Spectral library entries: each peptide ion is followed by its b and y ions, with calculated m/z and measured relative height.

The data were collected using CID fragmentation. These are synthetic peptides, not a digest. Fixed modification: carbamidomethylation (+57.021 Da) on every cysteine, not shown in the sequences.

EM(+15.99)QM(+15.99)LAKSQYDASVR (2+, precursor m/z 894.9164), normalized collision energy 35
274.187 1 [y2]
277.085 1 [b2]
361.219 3 [y3]
405.144 1 [b3]
432.257 45 [y4]
463.222 1 [y8²⁺]
476.217 1 [b8²⁺]
527.270 1 [y9²⁺]
540.247 1 [b9²⁺]
547.283 7 [y5]
552.179 1 [b4]
619.330 2 [y11²⁺]
665.263 3 [b5]
679.292 1 [b11²⁺]
692.848 3 [y12²⁺]
710.347 9 [y6]
736.300 6 [b6]
756.877 7 [y13²⁺]
758.326 1 [b13²⁺]
838.405 9 [y7]
864.395 100 [b7]
925.437 52 [y8]
951.427 2 [b8]
1053.532 24 [y9]
1079.486 3 [b9]
1124.569 22 [y10]
1237.654 9 [y11]
1242.549 2 [b10]
1357.576 23 [b11]
1384.689 2 [y12]
1428.613 1 [b12]
1512.748 1 [y13]
1515.645 1 [b13]
1614.714 2 [b14]

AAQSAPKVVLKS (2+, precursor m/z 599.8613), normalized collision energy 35
234.145 18 [y2]
271.140 7 [b3]
337.234 1 [y6²⁺]
347.229 11 [y3]
358.172 7 [b4]
377.216 1 [b8²⁺]
385.760 2 [y7²⁺]
421.279 1 [y8²⁺]
429.209 23 [b5]
446.297 9 [y4]
464.795 5 [y9²⁺]
483.293 3 [b10²⁺]
526.262 2 [b6]
528.824 39 [y10²⁺]
545.366 5 [y5]
547.340 23 [b11²⁺]
564.343 15 [y11²⁺]
654.357 2 [b7]
673.461 2 [y6]
753.425 18 [b8]
770.513 98 [y7]
841.551 18 [y8]
852.494 46 [b9]
928.583 37 [y9]
965.578 100 [b10]
1056.641 2 [y10]
1093.673 1 [b11]
1127.678 1 [y11]

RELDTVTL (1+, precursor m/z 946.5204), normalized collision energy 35
286.151 3 [b2]
332.218 1 [y3]
399.235 6 [b3]
433.266 1 [y4]
514.262 100 [b4]
548.293 1 [y5]
615.310 6 [b5]
661.377 14 [y6]
714.378 8 [b6]
790.419 1 [y7]
815.426 13 [b7]

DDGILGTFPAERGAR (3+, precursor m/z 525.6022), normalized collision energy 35
175.119 1 [y1]
230.143 1 [y4²⁺]
231.061 3 [b2]
246.156 1 [y2]
288.083 13 [b3]
303.178 1 [y3]
330.183 1 [y6²⁺]
378.709 5 [y7²⁺]
401.167 36 [b4]
452.243 9 [y8²⁺]
459.279 2 [y4]
502.767 11 [y9²⁺]
514.251 27 [b5]
531.278 3 [y10²⁺]
571.272 3 [b6]
587.820 100 [y11²⁺]
588.321 86 [y5]
636.815 1 [b12²⁺]
644.362 4 [y12²⁺]
659.358 1 [y6]
665.325 1 [b13²⁺]
672.320 2 [b7]
672.873 21 [y13²⁺]
700.844 1 [b14²⁺]
730.386 1 [y14²⁺]
756.411 1 [y7]
819.388 1 [b8]
903.480 1 [y8]
1061.549 1 [y10]

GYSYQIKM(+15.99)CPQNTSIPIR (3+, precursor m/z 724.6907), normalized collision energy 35
221.092 3 [b2]
288.203 1 [y2]
293.190 2 [y5²⁺]
308.124 17 [b3]
385.256 96 [y3]
420.716 1 [b7²⁺]
471.187 5 [b4]
494.234 2 [b8²⁺]
498.340 26 [y4]
513.291 70 [y9²⁺]
574.249 11 [b9²⁺]
585.372 69 [y5]
593.306 29 [y10²⁺]
599.246 17 [b5]
622.776 44 [b10²⁺]
666.824 12 [y11²⁺]
686.420 75 [y6]
686.805 75 [b11²⁺]
712.330 48 [b6]
730.871 13 [y12²⁺]
743.826 32 [b12²⁺]
787.413 100 [y13²⁺]
794.350 47 [b13²⁺]
800.462 57 [y7]
837.866 6 [b14²⁺]
840.425 5 [b7]
851.442 71 [y14²⁺]
894.408 44 [b15²⁺]
928.521 8 [y8]
932.974 43 [y15²⁺]
942.935 2 [b16²⁺]
987.460 12 [b8]
999.477 11 [b17²⁺]
1025.574 28 [y9]
1147.491 32 [b9]
1185.604 4 [y10]
1332.640 1 [y11]
1372.602 1 [b11]

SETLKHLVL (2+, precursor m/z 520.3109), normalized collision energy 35
217.082 10 [b2]
231.170 6 [y2]
241.160 1 [y4²⁺]
280.158 1 [b5²⁺]
305.208 1 [y5²⁺]
318.130 5 [b3]
344.254 1 [y3]
348.687 1 [b6²⁺]
361.750 1 [y6²⁺]
405.229 19 [b7²⁺]
412.274 14 [y7²⁺]
431.214 2 [b4]
454.764 100 [b8²⁺]
476.795 2 [y8²⁺]
481.313 3 [y4]
559.309 1 [b5]
609.408 5 [y5]
696.367 3 [b6]
722.492 4 [y6]
809.452 17 [b7]
823.540 9 [y7]
908.520 3 [b8]

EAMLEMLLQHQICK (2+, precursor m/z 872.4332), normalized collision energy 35
307.143 29 [y2]
332.127 11 [b3]
420.228 18 [y3]
445.212 8 [b4]
463.747 1 [y7²⁺]
520.289 2 [y8²⁺]
548.286 32 [y4]
574.254 20 [b5]
585.810 13 [y9²⁺]
598.794 3 [b10²⁺]
650.331 25 [y10²⁺]
662.823 7 [b11²⁺]
685.345 100 [y5]
705.295 36 [b6]
706.873 27 [y11²⁺]
719.365 5 [b12²⁺]
772.393 47 [y12²⁺]
799.380 15 [b13²⁺]
813.404 97 [y6]
818.379 55 [b7]
926.488 98 [y7]
931.463 31 [b8]
1039.572 51 [y8]
1059.521 16 [b9]
1170.612 61 [y9]
1196.580 26 [b10]
1299.655 45 [y10]
1324.639 46 [b11]
1412.739 8 [y11]
1437.723 74 [b12]
1597.754 16 [b13]
1614.816 4 [y13]

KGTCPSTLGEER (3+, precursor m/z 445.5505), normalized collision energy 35
144.089 1 [b3²⁺]
175.119 4 [y1]
186.124 1 [b2]
217.106 1 [y3²⁺]
224.105 1 [b4²⁺]
245.616 6 [y4²⁺]
287.171 1 [b3]
302.158 22 [y5²⁺]
304.162 8 [y2]
316.147 8 [b6²⁺]
352.682 6 [y6²⁺]
366.671 2 [b7²⁺]
396.198 1 [y7²⁺]
423.213 56 [b8²⁺]
433.204 5 [y3]
447.202 1 [b4]
451.724 3 [b9²⁺]
490.226 100 [y4]
516.245 5 [b10²⁺]
544.255 1 [b5]
575.264 1 [y10²⁺]
580.766 1 [b11²⁺]
603.310 14 [y5]
631.287 3 [b6]
704.357 7 [y6]
732.334 17 [b7]
791.389 1 [y7]
845.419 3 [b8]
888.442 1 [y8]
902.440 1 [b9]

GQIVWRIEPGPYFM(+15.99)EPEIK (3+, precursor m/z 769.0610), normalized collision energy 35
260.197 2 [y2]
299.171 9 [b3]
308.171 1 [y5²⁺]
389.239 1 [y3]
398.240 5 [b4]
427.256 1 [b7²⁺]
455.223 1 [y7²⁺]
486.292 7 [y4]
491.777 11 [b8²⁺]
536.755 1 [y8²⁺]
540.303 3 [b9²⁺]
568.814 4 [b10²⁺]
584.319 3 [b5]
585.281 16 [y9²⁺]
613.792 2 [y10²⁺]
615.335 4 [y5]
617.341 2 [b11²⁺]
662.318 100 [y11²⁺]
698.872 4 [b12²⁺]
726.839 6 [y12²⁺]
740.420 6 [b6]
762.370 3 [y6]
772.406 1 [b13²⁺]
845.924 3 [b14²⁺]
853.504 9 [b7]
861.432 15 [y14²⁺]
909.439 8 [y7]
910.445 11 [b15²⁺]
954.472 64 [y15²⁺]
958.972 1 [b16²⁺]
982.547 78 [b8]
1004.006 99 [y16²⁺]
1023.493 4 [b17²⁺]
1072.502 3 [y8]
1080.035 11 [b18²⁺]
1124.577 1 [y18²⁺]
1136.621 9 [b10]
1169.555 5 [y9]
1226.576 3 [y10]
1233.674 1 [b11]
1323.629 14 [y11]
1396.737 1 [b12]
1452.672 1 [y12]
1543.806 1 [b13]
1565.756 1 [y13]